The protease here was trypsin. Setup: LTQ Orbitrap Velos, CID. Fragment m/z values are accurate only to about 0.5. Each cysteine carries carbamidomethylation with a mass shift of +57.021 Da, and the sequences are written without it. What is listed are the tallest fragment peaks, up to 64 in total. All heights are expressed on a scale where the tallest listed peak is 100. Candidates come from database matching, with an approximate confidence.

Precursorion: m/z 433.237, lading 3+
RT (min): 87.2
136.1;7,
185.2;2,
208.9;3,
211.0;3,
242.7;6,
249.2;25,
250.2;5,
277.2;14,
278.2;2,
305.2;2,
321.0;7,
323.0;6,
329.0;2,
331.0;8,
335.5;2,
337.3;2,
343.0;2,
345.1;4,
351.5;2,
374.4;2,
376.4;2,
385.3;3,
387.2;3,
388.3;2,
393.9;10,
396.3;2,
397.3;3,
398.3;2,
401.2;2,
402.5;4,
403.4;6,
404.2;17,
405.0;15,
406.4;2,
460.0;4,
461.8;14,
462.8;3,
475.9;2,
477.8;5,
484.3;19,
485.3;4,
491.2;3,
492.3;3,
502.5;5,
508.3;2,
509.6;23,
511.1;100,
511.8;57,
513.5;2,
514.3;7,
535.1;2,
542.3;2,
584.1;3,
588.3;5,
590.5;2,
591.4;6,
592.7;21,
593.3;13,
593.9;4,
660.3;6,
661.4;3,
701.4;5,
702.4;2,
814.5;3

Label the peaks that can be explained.
660.3 y5, 331.0 y5²⁺, 404.2 y6²⁺ +F, 461.8 y7²⁺ +D, 511.1 y8²⁺ +V, 592.7 y9²⁺ +Y, 277.2 b2 +LY, 376.4 b3 +V, 491.2 b4 +D, 249.2 a2, 136.1 Imm-Y, 661.4 y5 iso1

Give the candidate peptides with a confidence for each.
LYVDFPQHLR(+10)
Est. probability: 99%